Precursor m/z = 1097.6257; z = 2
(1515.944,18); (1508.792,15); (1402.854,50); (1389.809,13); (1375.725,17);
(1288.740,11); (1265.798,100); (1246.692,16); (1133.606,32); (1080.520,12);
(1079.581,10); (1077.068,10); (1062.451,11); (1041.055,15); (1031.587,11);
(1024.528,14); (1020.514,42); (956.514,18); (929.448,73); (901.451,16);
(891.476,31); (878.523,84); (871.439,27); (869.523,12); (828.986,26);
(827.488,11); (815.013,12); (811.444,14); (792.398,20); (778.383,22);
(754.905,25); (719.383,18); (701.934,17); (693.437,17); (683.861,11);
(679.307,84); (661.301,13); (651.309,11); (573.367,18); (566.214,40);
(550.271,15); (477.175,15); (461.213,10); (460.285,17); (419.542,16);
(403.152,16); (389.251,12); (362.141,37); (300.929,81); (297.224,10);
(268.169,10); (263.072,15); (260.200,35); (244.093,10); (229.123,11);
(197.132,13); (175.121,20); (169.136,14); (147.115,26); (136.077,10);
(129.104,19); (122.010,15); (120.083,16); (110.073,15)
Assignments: {"147.12": "y1", "260.20": "y2", "460.29": "y4", "573.37": "y5", "1265.80": "y12", "1402.85": "y13", "701.93": "y13++", "1515.94": "y14", "815.01": "y15++", "403.15": "b4", "566.21": "b5", "679.31": "b6", "792.40": "b7", "929.45": "b8", "683.86": "b12++", "719.38": "b13++", "1508.79": "b14", "754.91": "b14++", "811.44": "b15++", "129.10": "y1-H2O", "651.31": "a6", "901.45": "a8", "110.07": "immonium H", "136.08": "immonium Y"}
Sequences that fit:
1) SGEEYIIHPIQVAAILAELK | 99%
Monoisotopic mass: 2193.2045 Da; Intensity explained: 46%; From protein: GTP diphosphokinase (RAK27_05020, A0AAW9JR63); Position in protein: 46-65; Taxon: Carnobacterium maltaromaticum; Observed mass: 2193.237 Da
Likely co-fragmented peptide: VDM(ox)VDDEELLELVEM(ox)EVR (2+, m/z 1098.02): y1 175.12, b3 362.14, b4 461.21, y4 550.27, y6 778.38, y7 891.48, y8 1020.51, y9 1133.61, y10 1246.69, y11 1375.73

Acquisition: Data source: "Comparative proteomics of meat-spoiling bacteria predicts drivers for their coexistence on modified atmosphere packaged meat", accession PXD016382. The enzyme used for digestion was trypsin. Precursors were fragmented using HCD; instrument: Q Exactive HF-X.